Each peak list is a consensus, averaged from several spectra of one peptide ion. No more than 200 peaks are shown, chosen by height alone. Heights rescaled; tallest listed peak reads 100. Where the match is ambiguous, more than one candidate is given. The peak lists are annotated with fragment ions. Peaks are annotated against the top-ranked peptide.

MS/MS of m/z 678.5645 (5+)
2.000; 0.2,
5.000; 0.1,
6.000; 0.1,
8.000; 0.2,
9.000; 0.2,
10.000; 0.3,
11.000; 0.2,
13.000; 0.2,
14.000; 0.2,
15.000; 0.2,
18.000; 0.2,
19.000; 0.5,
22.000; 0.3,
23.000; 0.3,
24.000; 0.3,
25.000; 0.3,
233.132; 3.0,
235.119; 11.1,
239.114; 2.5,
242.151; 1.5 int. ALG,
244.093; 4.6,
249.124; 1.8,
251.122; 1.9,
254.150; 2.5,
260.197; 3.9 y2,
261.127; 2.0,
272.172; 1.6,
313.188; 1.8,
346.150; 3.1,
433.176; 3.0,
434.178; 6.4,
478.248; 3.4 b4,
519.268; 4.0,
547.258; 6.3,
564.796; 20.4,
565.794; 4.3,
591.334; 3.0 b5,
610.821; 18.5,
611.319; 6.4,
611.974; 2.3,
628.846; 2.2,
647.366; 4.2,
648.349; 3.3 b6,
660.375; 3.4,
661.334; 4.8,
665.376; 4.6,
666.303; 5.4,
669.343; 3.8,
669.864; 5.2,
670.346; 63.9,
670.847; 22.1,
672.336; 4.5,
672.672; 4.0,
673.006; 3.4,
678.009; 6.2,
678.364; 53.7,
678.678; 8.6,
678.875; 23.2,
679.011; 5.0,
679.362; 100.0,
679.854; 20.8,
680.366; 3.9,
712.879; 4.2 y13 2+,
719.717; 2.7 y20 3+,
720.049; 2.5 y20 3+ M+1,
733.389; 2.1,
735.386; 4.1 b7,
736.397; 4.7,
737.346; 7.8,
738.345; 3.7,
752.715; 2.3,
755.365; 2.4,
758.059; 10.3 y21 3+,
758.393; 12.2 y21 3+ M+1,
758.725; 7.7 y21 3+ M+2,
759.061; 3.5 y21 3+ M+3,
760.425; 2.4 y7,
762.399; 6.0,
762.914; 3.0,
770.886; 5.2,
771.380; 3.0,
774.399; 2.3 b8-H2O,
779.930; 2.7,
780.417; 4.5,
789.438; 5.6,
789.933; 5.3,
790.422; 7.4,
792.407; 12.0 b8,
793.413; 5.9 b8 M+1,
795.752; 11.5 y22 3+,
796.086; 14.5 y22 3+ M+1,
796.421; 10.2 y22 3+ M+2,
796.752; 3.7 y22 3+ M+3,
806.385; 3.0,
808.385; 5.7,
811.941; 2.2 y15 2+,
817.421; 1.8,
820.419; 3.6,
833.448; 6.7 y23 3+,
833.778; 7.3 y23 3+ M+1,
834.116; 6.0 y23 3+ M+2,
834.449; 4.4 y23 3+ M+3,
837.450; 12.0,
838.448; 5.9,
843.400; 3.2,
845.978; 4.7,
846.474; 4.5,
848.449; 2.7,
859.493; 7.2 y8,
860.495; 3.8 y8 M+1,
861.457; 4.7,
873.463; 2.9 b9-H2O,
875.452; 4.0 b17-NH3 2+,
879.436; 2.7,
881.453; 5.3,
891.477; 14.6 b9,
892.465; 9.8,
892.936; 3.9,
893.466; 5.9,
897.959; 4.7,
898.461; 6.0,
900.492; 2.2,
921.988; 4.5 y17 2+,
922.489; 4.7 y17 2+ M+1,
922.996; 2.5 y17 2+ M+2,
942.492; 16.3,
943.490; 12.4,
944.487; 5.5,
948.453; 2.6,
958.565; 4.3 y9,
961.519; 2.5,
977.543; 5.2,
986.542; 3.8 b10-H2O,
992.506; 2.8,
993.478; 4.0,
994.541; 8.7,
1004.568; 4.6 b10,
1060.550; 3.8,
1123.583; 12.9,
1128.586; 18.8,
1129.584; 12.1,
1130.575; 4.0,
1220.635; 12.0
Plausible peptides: {"KFMALGSGVIIDADKGYVVTNNHVVDNATVIK": 0.99}
Modifications: none
Molecular formula: C151H246N40O46S
Explained intensity: 22%
Backbone bonds with an ion: 16 of 31
Taxon: Escherichia coli
Order taken from the database: K1-A4, A13-K15, G16-Y17, T20-H23, D26-V30, I31-K32

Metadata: Sample origin: Escherichia coli. The peptide ions were fragmented by HCD.